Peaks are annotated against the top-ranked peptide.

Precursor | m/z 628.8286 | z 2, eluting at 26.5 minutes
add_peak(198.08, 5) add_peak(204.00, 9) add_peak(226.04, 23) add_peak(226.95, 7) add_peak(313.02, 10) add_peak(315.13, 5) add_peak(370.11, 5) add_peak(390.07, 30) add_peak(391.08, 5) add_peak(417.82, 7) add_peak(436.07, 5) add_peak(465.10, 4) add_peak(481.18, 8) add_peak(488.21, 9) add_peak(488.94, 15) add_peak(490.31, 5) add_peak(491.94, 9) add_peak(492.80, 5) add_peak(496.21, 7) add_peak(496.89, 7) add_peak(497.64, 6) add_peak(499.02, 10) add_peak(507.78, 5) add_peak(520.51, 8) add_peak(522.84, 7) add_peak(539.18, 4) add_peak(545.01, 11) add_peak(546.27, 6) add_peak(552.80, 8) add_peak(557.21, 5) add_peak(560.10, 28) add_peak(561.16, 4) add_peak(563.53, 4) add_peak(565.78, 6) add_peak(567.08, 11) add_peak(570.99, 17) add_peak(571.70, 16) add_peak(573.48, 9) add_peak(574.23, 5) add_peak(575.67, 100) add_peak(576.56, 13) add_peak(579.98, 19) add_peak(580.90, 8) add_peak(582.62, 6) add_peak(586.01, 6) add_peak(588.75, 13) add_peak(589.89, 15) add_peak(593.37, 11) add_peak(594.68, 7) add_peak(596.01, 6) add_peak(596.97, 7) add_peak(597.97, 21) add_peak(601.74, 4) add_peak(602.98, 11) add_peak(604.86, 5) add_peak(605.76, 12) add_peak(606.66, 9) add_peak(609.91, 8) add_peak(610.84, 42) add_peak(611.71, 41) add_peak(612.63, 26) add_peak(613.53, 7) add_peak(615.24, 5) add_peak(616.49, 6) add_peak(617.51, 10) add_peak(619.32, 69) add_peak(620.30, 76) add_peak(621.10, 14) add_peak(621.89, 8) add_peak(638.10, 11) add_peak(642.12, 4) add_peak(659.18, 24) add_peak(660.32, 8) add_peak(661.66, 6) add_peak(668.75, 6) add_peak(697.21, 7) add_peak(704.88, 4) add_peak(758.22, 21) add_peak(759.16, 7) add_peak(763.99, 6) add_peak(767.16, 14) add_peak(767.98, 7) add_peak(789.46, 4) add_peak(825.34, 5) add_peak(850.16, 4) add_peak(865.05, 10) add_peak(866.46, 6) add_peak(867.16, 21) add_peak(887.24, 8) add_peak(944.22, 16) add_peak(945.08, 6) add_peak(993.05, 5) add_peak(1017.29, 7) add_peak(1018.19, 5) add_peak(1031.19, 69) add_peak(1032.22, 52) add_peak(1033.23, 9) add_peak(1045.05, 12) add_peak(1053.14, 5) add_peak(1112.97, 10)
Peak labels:
204.00 y2
390.07 y4
488.94 y5
560.10 y6
659.18 y7
758.22 y8
887.24 y9
944.22 y10
1031.19 y11
226.04 b2
313.02 b3
370.11 b4
499.02 b5
597.97 b6
697.21 b7
867.16 b9
642.12 y7-NH3
850.16 b9-NH3
579.98 b6-H2O or y12²⁺
391.08 y4 isotope
561.16 y6 isotope
660.32 y7 isotope
759.16 y8 isotope
945.08 y10 isotope
1032.22 y11 isotope
Best match: PQSGEVVAVGEGK (confidence 0.99)
Cleavages seen: 9 of 12
Residues whose order the peaks leave open: P1-Q2, G10-E11, G12-K13

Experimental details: The proteins had been digested by trypsin. MS2 fragmentation method: CID. The fragment scans are low resolution (about ±0.5 m/z).